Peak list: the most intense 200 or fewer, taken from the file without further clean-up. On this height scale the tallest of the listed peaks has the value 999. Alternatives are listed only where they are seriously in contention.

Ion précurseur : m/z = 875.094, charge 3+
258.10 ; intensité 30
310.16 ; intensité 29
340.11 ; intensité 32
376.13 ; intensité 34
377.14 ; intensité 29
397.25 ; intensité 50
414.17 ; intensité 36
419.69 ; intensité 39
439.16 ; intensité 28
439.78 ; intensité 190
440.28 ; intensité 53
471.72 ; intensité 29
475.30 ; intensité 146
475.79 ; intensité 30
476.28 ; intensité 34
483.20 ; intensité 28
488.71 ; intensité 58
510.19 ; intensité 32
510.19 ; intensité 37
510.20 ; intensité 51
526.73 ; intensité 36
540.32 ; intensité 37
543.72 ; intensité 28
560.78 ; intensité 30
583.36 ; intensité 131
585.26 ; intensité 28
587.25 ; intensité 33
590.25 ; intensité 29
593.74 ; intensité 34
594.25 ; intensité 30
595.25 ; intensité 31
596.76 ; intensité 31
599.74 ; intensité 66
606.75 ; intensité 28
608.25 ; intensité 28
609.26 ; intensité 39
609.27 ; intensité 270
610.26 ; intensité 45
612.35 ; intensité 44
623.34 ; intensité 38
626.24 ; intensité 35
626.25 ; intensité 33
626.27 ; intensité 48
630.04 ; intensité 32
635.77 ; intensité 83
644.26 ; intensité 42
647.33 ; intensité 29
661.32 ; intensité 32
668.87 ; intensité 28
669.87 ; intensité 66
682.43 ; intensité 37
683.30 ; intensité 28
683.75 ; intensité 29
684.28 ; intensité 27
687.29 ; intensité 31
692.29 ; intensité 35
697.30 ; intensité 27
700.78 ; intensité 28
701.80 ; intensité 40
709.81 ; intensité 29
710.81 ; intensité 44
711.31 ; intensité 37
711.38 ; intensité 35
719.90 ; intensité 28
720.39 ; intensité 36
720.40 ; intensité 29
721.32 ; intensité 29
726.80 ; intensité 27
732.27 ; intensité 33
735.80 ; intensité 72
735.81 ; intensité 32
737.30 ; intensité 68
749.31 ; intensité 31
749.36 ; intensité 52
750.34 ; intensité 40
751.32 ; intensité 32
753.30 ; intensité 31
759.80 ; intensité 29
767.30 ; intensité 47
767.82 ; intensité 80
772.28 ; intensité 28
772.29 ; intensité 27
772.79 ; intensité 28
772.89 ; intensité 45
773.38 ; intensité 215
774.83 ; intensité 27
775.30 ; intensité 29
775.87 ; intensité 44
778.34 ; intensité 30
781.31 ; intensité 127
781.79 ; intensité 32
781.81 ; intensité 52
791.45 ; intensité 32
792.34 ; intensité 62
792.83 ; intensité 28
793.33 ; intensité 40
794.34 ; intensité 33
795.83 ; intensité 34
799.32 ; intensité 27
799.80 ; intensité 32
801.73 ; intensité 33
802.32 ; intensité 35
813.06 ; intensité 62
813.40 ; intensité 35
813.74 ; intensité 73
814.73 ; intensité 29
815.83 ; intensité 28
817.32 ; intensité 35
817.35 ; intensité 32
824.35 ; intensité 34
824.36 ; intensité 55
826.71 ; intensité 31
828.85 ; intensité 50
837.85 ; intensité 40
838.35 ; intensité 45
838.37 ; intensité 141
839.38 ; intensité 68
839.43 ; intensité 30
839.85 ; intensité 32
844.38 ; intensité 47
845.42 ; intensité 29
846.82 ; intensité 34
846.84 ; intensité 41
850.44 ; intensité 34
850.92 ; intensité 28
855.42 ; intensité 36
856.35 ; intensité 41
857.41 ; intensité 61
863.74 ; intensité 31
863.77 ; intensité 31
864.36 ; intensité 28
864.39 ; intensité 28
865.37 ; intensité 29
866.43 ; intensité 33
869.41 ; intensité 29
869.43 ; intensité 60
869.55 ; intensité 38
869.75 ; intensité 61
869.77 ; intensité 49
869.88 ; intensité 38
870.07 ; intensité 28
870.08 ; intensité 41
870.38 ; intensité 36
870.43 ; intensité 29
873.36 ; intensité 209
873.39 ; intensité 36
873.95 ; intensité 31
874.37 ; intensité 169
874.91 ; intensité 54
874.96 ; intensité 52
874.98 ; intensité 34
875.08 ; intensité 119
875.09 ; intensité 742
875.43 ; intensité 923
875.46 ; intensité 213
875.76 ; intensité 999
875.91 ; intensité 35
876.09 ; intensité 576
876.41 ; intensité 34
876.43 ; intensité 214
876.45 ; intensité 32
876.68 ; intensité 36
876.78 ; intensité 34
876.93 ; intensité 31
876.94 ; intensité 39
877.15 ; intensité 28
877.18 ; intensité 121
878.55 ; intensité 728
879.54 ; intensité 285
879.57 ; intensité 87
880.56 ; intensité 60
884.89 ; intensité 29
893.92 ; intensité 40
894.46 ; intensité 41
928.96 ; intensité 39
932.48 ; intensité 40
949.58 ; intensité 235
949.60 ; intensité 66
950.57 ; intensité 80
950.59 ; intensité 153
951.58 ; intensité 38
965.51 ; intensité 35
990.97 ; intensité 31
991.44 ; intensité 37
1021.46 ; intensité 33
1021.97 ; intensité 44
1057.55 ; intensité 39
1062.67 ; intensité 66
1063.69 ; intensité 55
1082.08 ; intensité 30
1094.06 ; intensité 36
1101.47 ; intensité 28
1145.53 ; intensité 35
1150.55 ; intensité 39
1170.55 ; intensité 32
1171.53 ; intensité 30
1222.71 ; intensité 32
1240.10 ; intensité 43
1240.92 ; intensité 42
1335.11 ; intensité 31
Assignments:
583.36: y5
682.43: y6 +V
878.55: y8 +PV
439.78: y8²⁺
949.58: y9 +A
475.30: y9²⁺
1062.67: y10 +L
1222.71: y11 +C[Carbamidomethyl]
668.87: y12²⁺ +N
928.96: y17²⁺
1057.55: y20²⁺ +VSA
1150.55: y22²⁺ +DA
439.16: b4
510.19: b5 +A
609.27: b6 +V
838.37: b9 +SAA
419.69: b9²⁺
593.74: b12²⁺ +SC[Carbamidomethyl]T
644.26: b13²⁺ +T
781.31: b15²⁺ +NC[Carbamidomethyl]
837.85: b16²⁺ +L
873.36: b17²⁺ +A
1170.55: b23²⁺
749.31: b8-H2O
692.29: b14-H2O²⁺
772.29: b15-H2O²⁺
828.85: b16-H2O²⁺
864.36: b17-H2O²⁺
869.43: precursor-NH3³⁺
875.09: precursor³⁺
376.13: int(TNC[Carbamidomethyl])
440.28: y8²⁺ M+1
594.25: b12²⁺ M+1
838.35: b16²⁺ M+1
839.38: b9 M+1
869.77: precursor-NH3³⁺ M+1
875.43: precursor³⁺ M+1
875.76: precursor³⁺ M+2
876.09: precursor³⁺ M+3
879.54: y8 M+1
950.59: y9 M+1
Candidates:
1) GEHDAVSAASC[Carbamidomethyl]TTNC[Carbamidomethyl]LAPVVSVLHK 99%
Share of listed intensity explained: 50%
Bond coverage: 15 of 24
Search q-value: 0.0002
Source protein: glyceraldehyde-3-phosphate dehydrogenase (NAD(P)(+)) (phosphorylating) (NEF87_004364, A0ABY6HZS9)
Protein positions: 144-168
Precursor neutral mass: 2622.260 Da

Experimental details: The origin of the sample is Candidatus Lokiarchaeum ossiferum. Sample conditions: material: formaldehyde-crosslinked cell lysate; treatment: IgG beads (control); extract: immunoprecipitation, on-bead digest. Digestion protease: trypsin. The instrument in this experiment was timsTOF HT.